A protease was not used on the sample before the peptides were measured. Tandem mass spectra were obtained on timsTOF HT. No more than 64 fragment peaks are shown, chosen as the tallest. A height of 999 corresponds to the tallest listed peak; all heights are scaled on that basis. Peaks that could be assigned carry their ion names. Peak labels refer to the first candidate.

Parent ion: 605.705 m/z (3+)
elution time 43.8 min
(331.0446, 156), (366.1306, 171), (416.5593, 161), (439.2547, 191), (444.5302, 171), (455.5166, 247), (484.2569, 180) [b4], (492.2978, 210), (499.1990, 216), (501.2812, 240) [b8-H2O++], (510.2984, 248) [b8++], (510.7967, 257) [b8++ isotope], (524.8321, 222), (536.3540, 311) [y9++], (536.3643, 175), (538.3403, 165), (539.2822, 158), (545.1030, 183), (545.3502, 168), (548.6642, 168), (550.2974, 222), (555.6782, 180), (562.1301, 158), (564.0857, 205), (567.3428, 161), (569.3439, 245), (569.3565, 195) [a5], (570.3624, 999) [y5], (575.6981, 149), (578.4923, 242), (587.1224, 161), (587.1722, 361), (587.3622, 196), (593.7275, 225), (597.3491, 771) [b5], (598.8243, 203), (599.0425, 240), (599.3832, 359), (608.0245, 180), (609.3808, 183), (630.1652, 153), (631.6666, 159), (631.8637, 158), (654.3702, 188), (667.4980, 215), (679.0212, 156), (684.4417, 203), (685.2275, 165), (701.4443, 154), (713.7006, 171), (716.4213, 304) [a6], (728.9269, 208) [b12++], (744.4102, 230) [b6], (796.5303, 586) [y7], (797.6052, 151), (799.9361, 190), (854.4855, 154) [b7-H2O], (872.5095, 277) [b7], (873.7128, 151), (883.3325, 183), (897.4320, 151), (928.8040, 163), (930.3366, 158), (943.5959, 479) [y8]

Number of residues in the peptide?
The peptide has 15 residues.

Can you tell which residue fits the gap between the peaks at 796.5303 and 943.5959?
The peaks are 147.0656 apart, matching phenylalanine (F) with residue mass 147.0684.

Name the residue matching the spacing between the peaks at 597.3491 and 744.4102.
The peaks are 147.0611 apart, matching phenylalanine (F) with residue mass 147.0684.

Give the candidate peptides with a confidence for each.
RNVNIFKFIIPNIVK (0.99)